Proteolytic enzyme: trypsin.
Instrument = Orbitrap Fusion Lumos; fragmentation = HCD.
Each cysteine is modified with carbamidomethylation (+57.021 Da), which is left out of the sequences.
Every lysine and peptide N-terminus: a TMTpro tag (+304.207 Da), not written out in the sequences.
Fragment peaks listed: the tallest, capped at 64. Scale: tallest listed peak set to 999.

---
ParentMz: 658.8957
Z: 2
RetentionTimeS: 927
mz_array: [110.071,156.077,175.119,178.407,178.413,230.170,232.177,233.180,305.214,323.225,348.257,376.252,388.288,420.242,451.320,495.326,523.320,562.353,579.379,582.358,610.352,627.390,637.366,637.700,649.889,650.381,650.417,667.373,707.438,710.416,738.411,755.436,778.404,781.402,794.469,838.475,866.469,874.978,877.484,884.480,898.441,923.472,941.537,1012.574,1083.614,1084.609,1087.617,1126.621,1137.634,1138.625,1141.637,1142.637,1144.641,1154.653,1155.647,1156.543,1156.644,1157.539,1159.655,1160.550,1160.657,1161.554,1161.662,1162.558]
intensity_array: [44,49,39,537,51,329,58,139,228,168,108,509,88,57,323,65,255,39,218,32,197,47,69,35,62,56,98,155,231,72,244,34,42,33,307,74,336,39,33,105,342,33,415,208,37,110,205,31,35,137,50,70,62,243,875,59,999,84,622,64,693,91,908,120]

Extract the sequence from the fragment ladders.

Converting the precursor at m/z 658.8957 (2+) to neutral mass gives 1315.777 Da.

Take water plus a proton (19.018) as the start and read the y series from the C-terminus:
y1 451.320: +432.302 = K(+304.21)
y2 579.379: +128.059 = Q
y3 650.417: +71.038 = A
y4 707.438: +57.021 = G
y5 794.469: +87.031 = S
y6 941.537: +147.068 = F
MH+ exceeds the last y ion by 375.25, corresponding to A with the terminal +304.21

b series from the N-terminal end, starting value H+ (1.007):
b1 376.252: +375.245 = A with the terminal +304.21
b2 523.320: +147.068 = F
b3 610.352: +87.032 = S
b4 667.373: +57.021 = G
b5 738.411: +71.038 = A
b6 866.469: +128.058 = Q
Going from the last b ion to the whole peptide (MH+ minus water): 432.30 = K(+304.21)

The match is AFSGAQK (calculated mass 1315.775 Da).

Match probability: 0.99
Ions assigned: 305.214 cleaved tag | 348.257 a1 | 376.252 b1 | 451.320 y1 | 495.326 a2 | 523.320 b2 | 562.353 y2-NH3 | 579.379 y2 | 582.358 a3 | 610.352 b3 | 649.889 p-H2O^2 | 650.381 p-NH3^2 | 650.417 y3 | 667.373 b4 | 707.438 y4 | 710.416 a5 | 738.411 b5 | 794.469 y5 | 838.475 a6 | 866.469 b6 | 941.537 y6